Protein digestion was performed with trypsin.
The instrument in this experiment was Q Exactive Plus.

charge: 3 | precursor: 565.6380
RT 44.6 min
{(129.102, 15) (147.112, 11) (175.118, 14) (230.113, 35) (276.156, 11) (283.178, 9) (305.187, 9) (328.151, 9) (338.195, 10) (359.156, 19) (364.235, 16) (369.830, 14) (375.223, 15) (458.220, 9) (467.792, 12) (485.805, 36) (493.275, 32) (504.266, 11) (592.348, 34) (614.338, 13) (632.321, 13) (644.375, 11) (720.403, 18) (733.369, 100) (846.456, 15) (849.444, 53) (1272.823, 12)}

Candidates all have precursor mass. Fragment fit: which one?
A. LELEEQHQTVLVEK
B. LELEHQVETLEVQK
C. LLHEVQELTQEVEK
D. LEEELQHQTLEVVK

C
Series b and y, matched ions: 3 for A, 3 for B, 12 for C and 1 for D.

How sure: 99%
Labelled peaks:
y_1 147.112
y_2 276.156
y_3 375.223
y_4 504.266
y_5 632.321
y_6 733.369
y_7 846.456
b_3 364.235
b_4 493.275
b_5 592.348
b_6 720.403
b_7 849.444
y_1-H2O 129.102
int(TQ) 230.113
int(TQE) 359.156
int(TQEV) 458.220